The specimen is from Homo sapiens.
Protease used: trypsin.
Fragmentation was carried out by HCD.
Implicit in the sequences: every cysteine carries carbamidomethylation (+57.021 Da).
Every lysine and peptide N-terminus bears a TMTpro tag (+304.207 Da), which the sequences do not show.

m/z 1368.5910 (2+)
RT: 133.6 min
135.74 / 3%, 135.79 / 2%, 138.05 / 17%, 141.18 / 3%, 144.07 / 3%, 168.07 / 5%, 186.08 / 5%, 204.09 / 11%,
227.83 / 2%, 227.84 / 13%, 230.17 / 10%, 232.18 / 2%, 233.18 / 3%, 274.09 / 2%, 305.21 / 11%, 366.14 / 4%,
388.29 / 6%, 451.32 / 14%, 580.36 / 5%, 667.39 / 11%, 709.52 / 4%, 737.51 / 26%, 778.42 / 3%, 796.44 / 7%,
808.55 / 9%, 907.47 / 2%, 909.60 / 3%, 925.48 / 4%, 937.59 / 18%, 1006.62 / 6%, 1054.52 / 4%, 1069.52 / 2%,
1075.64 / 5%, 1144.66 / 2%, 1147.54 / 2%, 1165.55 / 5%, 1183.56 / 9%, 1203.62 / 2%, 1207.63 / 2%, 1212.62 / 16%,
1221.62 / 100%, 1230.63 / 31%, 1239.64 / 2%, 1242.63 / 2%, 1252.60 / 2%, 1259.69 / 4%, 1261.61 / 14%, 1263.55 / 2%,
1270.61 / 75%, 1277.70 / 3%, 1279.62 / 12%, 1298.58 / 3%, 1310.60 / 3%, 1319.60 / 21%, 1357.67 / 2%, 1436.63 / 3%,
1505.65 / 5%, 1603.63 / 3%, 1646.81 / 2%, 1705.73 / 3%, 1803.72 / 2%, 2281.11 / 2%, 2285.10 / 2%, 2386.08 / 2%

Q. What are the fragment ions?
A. tag ion (305.21) | y(1) (451.32) | y(2) (580.36) | y(3) (667.39) | a(1) (709.52) | b(1) (737.51) | y(4)-H2O (778.42) | y(4) (796.44) | b(2) (808.55) | y(5)-H2O (907.47) | a(3) (909.60) | y(5) (925.48) | b(3) (937.59) | b(4)-H3PO4 (1006.62) | y(6) (1054.52) | y(7)-H2O (1165.55) | y(7) (1183.56) | y(8) (1298.58) | p-H3PO4²⁺ (1319.60)

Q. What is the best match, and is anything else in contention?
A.
  KAES[+79.9663]S[+79.9663]S[+79.9663]DEEEESEK | 99%